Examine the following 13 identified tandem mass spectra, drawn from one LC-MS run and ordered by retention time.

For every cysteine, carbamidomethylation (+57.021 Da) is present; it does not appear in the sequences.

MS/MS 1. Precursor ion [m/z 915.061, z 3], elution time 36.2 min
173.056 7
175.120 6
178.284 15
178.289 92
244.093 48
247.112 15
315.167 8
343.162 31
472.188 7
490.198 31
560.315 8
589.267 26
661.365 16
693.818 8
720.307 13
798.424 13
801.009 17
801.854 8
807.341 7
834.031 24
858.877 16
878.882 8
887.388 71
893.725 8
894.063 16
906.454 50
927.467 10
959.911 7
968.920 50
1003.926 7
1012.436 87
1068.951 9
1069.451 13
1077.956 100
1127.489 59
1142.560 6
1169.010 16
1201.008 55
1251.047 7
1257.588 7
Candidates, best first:
- DGAVM[Oxidation]VMSYGNSEEDSQEHTGSQLR [secure]
PTMs: oxidation on M5; Monoisotopic mass: 2742.1497 Da
Ions assigned:
  175.120 y1
  560.315 y5
  661.365 y6
  798.424 y7
  927.467 y8
  1142.560 y10
  1257.588 y11
  693.818 y12++
  801.854 y14++
  858.877 y15++
  887.388 y16++
  968.920 y17++
  1012.436 y18++
  1077.956 y19++
  1127.489 y20++
  1201.008 y21++
  834.031 y22+++
  173.056 b2
  244.093 b3
  343.162 b4
  490.198 b5
  589.267 b6
  720.307 b7
  807.341 b8
  878.882 y16-NH3++
  959.911 y17-H2O++
  1003.926 y18-NH3++
  1068.951 y19-H2O++
  1069.451 y19-NH3++
  1169.010 y21-CH4SO++
  472.188 b5-H2O
  315.167 a4
  893.725 precursor-CH4SO+++
  247.112 int. VM[Oxidation]
  894.063 precursor-CH4SO+++ iso1

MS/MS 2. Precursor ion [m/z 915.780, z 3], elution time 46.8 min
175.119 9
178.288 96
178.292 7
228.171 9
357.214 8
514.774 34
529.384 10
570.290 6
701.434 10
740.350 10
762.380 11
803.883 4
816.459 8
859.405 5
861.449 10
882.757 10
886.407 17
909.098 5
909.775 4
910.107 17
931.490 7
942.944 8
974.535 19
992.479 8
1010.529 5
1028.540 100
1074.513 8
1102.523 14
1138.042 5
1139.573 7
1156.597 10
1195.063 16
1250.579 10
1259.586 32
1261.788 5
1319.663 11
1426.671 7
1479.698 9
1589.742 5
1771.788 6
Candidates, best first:
- VKENAGYVIYECYQPDDGDKLIR [secure]
PTMs: only the fixed ones; Monoisotopic mass: 2744.3116 Da; Protein: Ribosomal RNA large subunit methyltransferase M (rlmM, P0ADR7); Taxon: Escherichia coli
Ions assigned:
  175.119 y1
  529.384 y4
  701.434 y6
  816.459 y7
  931.490 y8
  1028.540 y9
  514.774 y9++
  1156.597 y10
  1319.663 y11
  1479.698 y12
  740.350 y12++
  1771.788 y14
  886.407 y14++
  942.944 y15++
  992.479 y16++
  1102.523 y18++
  1138.042 y19++
  1195.063 y20++
  1259.586 y21++
  882.757 y22+++
  228.171 b2
  357.214 b3
  762.380 b7
  861.449 b8
  974.535 b9
  1426.671 b12
  1589.742 b13
  859.405 b14++
  1010.529 y9-H2O
  1139.573 y10-NH3
  570.290 y10-NH3++
  1250.579 y21-H2O++
  909.775 precursor-H2O+++
  910.107 precursor-NH3+++

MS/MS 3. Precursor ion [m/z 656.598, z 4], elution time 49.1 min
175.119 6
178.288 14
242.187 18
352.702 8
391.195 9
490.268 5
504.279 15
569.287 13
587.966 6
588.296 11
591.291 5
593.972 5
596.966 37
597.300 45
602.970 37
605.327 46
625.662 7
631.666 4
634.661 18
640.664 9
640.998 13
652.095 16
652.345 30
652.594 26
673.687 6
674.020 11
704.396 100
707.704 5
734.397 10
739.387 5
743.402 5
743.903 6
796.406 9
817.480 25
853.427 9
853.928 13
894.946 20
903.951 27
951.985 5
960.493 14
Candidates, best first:
- KQVSDGVAHIHASFNNTIVTITDR [probable]
PTMs: none; Monoisotopic mass: 2622.3514 Da; Protein: Small ribosomal subunit protein uS11 (rpsK, P0A7S1); Taxon: Escherichia coli
Ions assigned:
  175.119 y1
  391.195 y3
  504.279 y4
  605.327 y5
  704.396 y6
  352.702 y6++
  817.480 y7
  739.387 b14++
  796.406 b15++
  853.427 b16++
  569.287 b16+++
  903.951 b17++
  602.970 b17+++
  960.493 b18++
  640.664 b18+++
  673.687 b19+++
  588.296 y5-NH3
  597.300 b6-H2O
  894.946 b17-H2O++
  951.985 b18-NH3++
  652.095 precursor-H2O++++
  652.345 precursor-NH3++++
  640.998 b18+++ iso1
  652.594 precursor-NH3++++ iso1
  674.020 b19+++ iso1
  853.928 b16++ iso1

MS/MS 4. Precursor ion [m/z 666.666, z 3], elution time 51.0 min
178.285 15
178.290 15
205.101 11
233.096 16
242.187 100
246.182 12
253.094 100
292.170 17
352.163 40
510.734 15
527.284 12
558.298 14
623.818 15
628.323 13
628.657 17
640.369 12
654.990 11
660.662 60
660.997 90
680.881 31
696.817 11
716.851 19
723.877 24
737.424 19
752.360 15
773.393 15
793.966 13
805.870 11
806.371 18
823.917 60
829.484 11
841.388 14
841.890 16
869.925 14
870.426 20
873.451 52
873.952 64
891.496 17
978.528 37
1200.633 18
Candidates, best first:
- DHVTLGEMHSGLDFAAAVK [secure]
PTMs: none; Monoisotopic mass: 1996.9677 Da; Protein: Serine--tRNA ligase (serS, P0A8L3); Taxon: Escherichia coli
Ions assigned:
  246.182 y2
  891.496 y9
  978.528 y10
  558.298 y11++
  623.818 y12++
  716.851 y14++
  773.393 y15++
  823.917 y16++
  873.451 y17++
  628.323 y18+++
  253.094 b2
  352.163 b3
  752.360 b7
  510.734 b9++
  696.817 b13++
  805.870 b15++
  841.388 b16++
  660.662 precursor-H2O+++
  660.997 precursor-NH3+++
  628.657 y18+++ iso1
  806.371 b15++ iso1
  841.890 b16++ iso1
  873.952 y17++ iso1

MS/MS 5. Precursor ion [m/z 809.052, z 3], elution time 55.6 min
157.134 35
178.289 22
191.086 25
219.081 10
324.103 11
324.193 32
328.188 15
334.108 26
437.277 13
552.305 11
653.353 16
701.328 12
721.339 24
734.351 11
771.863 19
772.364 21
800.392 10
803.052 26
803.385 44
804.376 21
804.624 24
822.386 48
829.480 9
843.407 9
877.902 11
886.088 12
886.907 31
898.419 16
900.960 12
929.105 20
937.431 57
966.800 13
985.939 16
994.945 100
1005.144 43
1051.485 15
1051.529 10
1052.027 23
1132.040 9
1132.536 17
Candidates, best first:
- [Gln->pyro-Glu]-QIVLDTETTGMNQIGAHYEGHK [probable]
PTMs: cyclisation to pyroglutamate on the N-terminus; Monoisotopic mass: 2424.1380 Da; Protein: DNA polymerase III subunit epsilon (dnaQ, P03007); Taxon: Escherichia coli
Ions assigned:
  898.419 y8
  721.339 y13++
  771.863 y14++
  822.386 y15++
  886.907 y16++
  937.431 y17++
  994.945 y18++
  1051.485 y19++
  701.328 y19+++
  734.351 y20+++
  324.193 b3
  437.277 b4
  552.305 b5
  653.353 b6
  877.902 y16-H2O++
  985.939 y18-H2O++
  803.052 precursor-H2O+++
  803.385 precursor-NH3+++
  328.188 int. VLD
  772.364 y14++ iso1

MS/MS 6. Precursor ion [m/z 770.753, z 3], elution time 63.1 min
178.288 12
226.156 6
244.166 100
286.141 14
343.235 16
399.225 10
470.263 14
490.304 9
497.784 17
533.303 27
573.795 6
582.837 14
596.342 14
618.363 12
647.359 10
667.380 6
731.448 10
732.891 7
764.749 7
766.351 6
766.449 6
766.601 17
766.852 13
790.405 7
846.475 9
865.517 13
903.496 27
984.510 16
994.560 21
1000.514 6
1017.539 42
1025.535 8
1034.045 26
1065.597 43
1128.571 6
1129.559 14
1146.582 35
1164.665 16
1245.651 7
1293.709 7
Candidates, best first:
- ADVLAKPAVEAVENGDIQFVPK [secure]
PTMs: none; Monoisotopic mass: 2309.2267 Da; Protein: Valine--tRNA ligase (valS, Q8XCB3); Taxon: Escherichia coli
Ions assigned:
  244.166 y2
  343.235 y3
  490.304 y4
  618.363 y5
  731.448 y6
  846.475 y7
  903.496 y8
  1017.539 y9
  1146.582 y10
  573.795 y10++
  1245.651 y11
  286.141 b3
  399.225 b4
  470.263 b5
  766.449 b8
  865.517 b9
  994.560 b10
  497.784 b10++
  1065.597 b11
  533.303 b11++
  1164.665 b12
  582.837 b12++
  1293.709 b13
  647.359 b13++
  732.891 b15++
  790.405 b16++
  984.510 b19++
  1034.045 b20++
  226.156 y2-H2O
  1000.514 y9-NH3
  1128.571 y10-H2O
  1129.559 y10-NH3
  1025.535 b20-NH3++
  764.749 precursor-H2O+++

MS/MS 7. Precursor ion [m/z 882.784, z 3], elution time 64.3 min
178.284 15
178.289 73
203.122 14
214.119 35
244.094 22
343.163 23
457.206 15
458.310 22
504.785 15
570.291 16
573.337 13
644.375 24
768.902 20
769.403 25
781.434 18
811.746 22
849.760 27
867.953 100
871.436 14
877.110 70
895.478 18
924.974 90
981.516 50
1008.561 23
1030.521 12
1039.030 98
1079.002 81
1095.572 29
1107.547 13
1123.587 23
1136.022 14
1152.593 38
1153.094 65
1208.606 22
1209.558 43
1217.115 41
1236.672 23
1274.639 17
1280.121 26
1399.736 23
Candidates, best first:
- VNENLDINPTHYLDINHADIVAR [secure]
PTMs: none; Monoisotopic mass: 2645.3198 Da; Protein: Nucleoid-associated protein YejK (yejK, Q8XE68); Taxon: Escherichia coli
Ions assigned:
  458.310 y4
  573.337 y5
  644.375 y6
  781.434 y7
  895.478 y8
  1008.561 y9
  504.785 y9++
  1123.587 y10
  1236.672 y11
  1399.736 y12
  768.902 y13++
  867.953 y15++
  924.974 y16++
  981.516 y17++
  1039.030 y18++
  1095.572 y19++
  1152.593 y20++
  1217.115 y21++
  811.746 y21+++
  849.760 y22+++
  214.119 b2
  343.163 b3
  457.206 b4
  570.291 b5
  1030.521 y18-NH3++
  1208.606 y21-NH3++
  877.110 precursor-NH3+++
  244.094 int. NE
  769.403 y13++ iso1
  1153.094 y20++ iso1

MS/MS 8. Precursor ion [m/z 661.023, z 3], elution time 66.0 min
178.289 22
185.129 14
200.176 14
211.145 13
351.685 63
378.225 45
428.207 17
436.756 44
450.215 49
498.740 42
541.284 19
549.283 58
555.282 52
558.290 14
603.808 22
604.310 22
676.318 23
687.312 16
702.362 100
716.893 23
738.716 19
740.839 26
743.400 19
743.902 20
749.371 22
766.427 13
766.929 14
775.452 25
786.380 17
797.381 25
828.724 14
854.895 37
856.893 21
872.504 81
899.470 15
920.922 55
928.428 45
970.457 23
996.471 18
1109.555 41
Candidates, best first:
- LAEFHHFNLPLLVGMSR [probable]
PTMs: none; Monoisotopic mass: 1980.0404 Da; Protein: Dihydropteroate synthase (folP, P0AC13); Taxon: Escherichia coli
Ions assigned:
  450.215 y4
  549.283 y5
  775.452 y7
  872.504 y8
  436.756 y8++
  185.129 b2
  996.471 b8
  498.740 b8++
  1109.555 b9
  555.282 b9++
  603.808 b10++
  716.893 b12++
  766.427 b13++
  604.310 b10++ iso1
  766.929 b13++ iso1

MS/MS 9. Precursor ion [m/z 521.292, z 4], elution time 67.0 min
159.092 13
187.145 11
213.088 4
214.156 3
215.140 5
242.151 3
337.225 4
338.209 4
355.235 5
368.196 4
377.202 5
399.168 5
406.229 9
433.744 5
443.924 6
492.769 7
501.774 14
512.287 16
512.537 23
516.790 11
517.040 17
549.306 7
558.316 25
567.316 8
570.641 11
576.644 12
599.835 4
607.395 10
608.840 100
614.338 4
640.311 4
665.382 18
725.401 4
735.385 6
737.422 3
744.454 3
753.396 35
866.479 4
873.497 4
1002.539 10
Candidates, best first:
- QILPDWLTIEEHPHLLK [secure]
PTMs: none; Monoisotopic mass: 2081.1310 Da; Protein: Metalloprotease PmbA (pmbA, P0AFK1); Taxon: Escherichia coli
Ions assigned:
  187.145 y3++
  607.395 y5
  744.454 y6
  873.497 y7
  1002.539 y8
  501.774 y8++
  558.316 y9++
  608.840 y10++
  406.229 y10+++
  665.382 y11++
  443.924 y11+++
  576.644 y14+++
  614.338 y15+++
  242.151 b2
  355.235 b3
  567.316 b5
  753.396 b6
  866.479 b7
  492.769 y8-H2O++
  599.835 y10-H2O++
  337.225 b3-H2O
  338.209 b3-NH3
  549.306 b5-H2O
  735.385 b6-H2O
  214.156 a2
  725.401 a6
  516.790 precursor-H2O++++
  517.040 precursor-NH3++++
  213.088 int. PD
  215.140 int. LT
  399.168 int. PDW
  159.092 imm(W)

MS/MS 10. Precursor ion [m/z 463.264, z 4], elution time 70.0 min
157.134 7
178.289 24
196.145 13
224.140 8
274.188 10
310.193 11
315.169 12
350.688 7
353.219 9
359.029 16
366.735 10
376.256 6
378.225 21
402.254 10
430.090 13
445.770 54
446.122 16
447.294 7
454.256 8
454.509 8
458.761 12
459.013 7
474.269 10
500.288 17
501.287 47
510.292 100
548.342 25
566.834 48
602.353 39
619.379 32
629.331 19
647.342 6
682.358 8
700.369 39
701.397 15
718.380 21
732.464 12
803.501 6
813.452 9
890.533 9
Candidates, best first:
- EKIFEALESALATATKK [secure]
PTMs: none; Monoisotopic mass: 1849.0197 Da; Protein: Transcription termination/antitermination protein NusA (nusA, P0AFF8); Taxon: Escherichia coli
Ions assigned:
  376.256 y3
  447.294 y4
  548.342 y5
  619.379 y6
  310.193 y6++
  732.464 y7
  366.735 y7++
  803.501 y8
  402.254 y8++
  890.533 y9
  445.770 y9++
  510.292 y10++
  566.834 y11++
  378.225 y11+++
  602.353 y12++
  647.342 b5
  718.380 b6
  501.287 y10-H2O++
  353.219 b3-H2O
  500.288 b4-H2O
  629.331 b5-H2O
  315.169 b5-H2O++
  700.369 b6-H2O
  350.688 b6-H2O++
  813.452 b7-H2O
  458.761 precursor-H2O++++
  459.013 precursor-H2O++++ iso1

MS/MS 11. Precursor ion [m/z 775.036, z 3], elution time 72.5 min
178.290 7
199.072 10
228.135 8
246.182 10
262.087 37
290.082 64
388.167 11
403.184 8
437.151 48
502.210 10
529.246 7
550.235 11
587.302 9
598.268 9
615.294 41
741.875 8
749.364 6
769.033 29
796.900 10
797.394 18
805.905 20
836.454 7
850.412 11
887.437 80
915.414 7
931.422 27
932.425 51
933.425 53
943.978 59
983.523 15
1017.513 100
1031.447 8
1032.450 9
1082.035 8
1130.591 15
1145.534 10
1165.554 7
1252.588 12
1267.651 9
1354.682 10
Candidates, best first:
- CEFLYQQSHFFENSFLVK [secure]
PTMs: only the fixed ones; Monoisotopic mass: 2322.0779 Da; Protein: Uncharacterized protein YjjI (yjjI, P37342); Taxon: Escherichia coli
Ions assigned:
  246.182 y2
  836.454 y7
  983.523 y8
  1130.591 y9
  1267.651 y10
  1354.682 y11
  741.875 y12++
  805.905 y13++
  887.437 y14++
  943.978 y15++
  1017.513 y16++
  1082.035 y17++
  290.082 b2
  437.151 b3
  550.235 b4
  796.900 y13-H2O++
  797.394 y13-NH3++
  262.087 a2
  769.033 precursor-H2O+++

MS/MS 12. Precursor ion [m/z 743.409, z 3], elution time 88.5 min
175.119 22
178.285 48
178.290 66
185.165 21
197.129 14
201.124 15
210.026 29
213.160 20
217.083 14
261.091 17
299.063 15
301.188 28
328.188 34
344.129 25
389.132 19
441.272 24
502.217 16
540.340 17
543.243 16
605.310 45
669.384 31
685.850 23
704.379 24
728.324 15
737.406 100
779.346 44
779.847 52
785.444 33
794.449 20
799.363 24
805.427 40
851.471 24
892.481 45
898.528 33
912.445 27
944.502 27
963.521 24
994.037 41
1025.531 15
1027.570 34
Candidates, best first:
- QLVDANSTITSALHTLFLQR [probable]
PTMs: none; Monoisotopic mass: 2227.1961 Da; Protein: Regulatory protein ViaA (viaA, P0ADN1); Taxon: Escherichia coli
Ions assigned:
  175.119 y1
  794.449 y14++
  851.471 y15++
  944.502 y17++
  994.037 y18++
  963.521 b18++
  785.444 y14-H2O++
  1025.531 b10-H2O
  737.406 precursor-H2O+++
  328.188 int. LVD

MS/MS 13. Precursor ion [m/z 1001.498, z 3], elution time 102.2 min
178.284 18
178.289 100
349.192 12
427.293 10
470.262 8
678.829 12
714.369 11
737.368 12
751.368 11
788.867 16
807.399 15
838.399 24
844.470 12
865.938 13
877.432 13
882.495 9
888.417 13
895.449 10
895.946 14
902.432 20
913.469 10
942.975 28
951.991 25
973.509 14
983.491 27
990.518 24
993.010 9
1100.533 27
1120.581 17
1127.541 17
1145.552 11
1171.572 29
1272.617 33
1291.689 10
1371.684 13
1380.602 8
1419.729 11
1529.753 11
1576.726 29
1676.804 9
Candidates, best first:
- DLLTQCEATIASAVSAVTAVYSTETAMAK [probable]
PTMs: only the fixed ones; Monoisotopic mass: 3001.4624 Da; Protein: Inorganic triphosphatase (ygiF, P30871); Taxon: Escherichia coli
Ions assigned:
  349.192 y3
  751.368 y7
  838.399 y8
  1100.533 y10
  1171.572 y11
  1272.617 y12
  1371.684 y13
  1529.753 y15
  1145.552 b10
  1127.541 b10-H2O

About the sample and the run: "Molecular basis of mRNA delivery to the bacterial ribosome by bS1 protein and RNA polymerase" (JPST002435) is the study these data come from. The biological source of the sample is Escherichia coli. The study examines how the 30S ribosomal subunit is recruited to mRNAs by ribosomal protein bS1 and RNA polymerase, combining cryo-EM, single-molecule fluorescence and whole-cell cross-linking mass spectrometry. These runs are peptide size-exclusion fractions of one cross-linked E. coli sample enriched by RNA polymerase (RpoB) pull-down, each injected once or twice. The sample: fraction: peptide SEC fraction 8. Protein digestion was performed with trypsin. Instrument used: Orbitrap Fusion Lumos. Fragmentation used: HCD.